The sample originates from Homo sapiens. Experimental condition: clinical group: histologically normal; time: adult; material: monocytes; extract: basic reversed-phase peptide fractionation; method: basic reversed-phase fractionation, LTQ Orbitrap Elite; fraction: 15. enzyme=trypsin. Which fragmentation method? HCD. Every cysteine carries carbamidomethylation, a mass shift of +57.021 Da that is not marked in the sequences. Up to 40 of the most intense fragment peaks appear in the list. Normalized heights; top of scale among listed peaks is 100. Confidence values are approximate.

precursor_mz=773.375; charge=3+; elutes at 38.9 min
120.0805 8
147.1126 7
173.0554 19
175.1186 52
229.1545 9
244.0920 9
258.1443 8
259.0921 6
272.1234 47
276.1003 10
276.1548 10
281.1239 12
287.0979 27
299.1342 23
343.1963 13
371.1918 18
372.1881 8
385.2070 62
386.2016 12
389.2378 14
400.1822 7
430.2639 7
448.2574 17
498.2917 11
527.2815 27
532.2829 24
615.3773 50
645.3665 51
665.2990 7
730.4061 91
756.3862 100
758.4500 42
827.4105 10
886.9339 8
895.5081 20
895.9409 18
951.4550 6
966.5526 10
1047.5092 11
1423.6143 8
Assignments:
mz,ion
175.12,y1
532.28,y4
645.37,y5
758.45,y6
895.51,y7
448.26,y7²⁺
966.55,y8
827.41,y14²⁺
895.94,y15²⁺
173.06,b1
287.10,b2
400.18,b3
665.30,b5
1423.61,b12
886.93,y15-H2O²⁺
951.46,y16-NH3²⁺
372.19,a3
343.20,int. LTQ
Candidates: {"(+43.01)-ENLQHTQAEEEAHLLTQQR": "99%"}
Elemental formula: C95H152N32O36 | Bond coverage: 11 of 18 | From protein: Serine/threonine-protein kinase TAO3 (TAOK3, Q9H2K8) | Protein's organism: Homo sapiens | Measured neutral mass: 2317.103 Da | Order taken from the database: T6-E11, T16-Q18